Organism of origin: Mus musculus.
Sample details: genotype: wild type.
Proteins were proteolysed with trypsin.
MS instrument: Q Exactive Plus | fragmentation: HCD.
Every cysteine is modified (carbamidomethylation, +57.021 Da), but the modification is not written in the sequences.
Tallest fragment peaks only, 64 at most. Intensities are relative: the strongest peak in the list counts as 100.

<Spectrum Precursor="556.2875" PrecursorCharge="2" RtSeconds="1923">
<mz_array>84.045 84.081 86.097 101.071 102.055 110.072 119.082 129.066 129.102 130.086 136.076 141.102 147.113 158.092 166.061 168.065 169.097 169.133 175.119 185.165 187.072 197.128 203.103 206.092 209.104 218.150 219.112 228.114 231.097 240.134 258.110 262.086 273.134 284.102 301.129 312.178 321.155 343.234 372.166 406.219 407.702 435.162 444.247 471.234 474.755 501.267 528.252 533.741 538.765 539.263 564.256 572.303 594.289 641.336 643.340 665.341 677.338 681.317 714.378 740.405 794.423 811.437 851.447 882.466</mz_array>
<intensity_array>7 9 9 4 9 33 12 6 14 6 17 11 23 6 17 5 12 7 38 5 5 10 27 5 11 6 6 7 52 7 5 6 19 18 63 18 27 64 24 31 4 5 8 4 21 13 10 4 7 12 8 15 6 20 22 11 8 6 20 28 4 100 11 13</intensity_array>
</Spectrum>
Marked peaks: 175.119 -> y1 +R, 312.178 -> y2 +H, 528.252 -> y4 +SE, 641.336 -> y5 +I, 740.405 -> y6 +V, 811.437 -> y7 +A, 474.755 -> y8++ +H, 301.129 -> b2 +YH, 372.166 -> b3 +A, 471.234 -> b4 +V, 158.092 -> y1-NH3, 794.423 -> y7-NH3, 273.134 -> a2, 209.104 -> int. HA, 84.045 -> E-H2O immonium, 86.097 -> L/I immonium, 102.055 -> E immonium, 110.072 -> H immonium, 136.076 -> Y immonium
First choice: YHAVISEHR 0.99
Modified residues: none | Explained intensity: 43% | Bond coverage: 7 of 8 | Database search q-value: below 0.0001 | Protein: Coiled-coil domain-containing protein 127 (Ccdc127, Q3TC33) | Organism: Mus musculus | Neutral mass: 1110.560 Da | Order not shown by the fragments: S6-E7
Apparently also in the isolation window: TEAPAAAGPEAK, 2+, precursor 556.78. Ions: 147.113 -> y1, 218.150 -> y2, 231.097 -> b2, 444.247 -> y4, 501.267 -> y5, 572.303 -> y6, 643.340 -> y7, 714.378 -> y8, 882.466 -> y10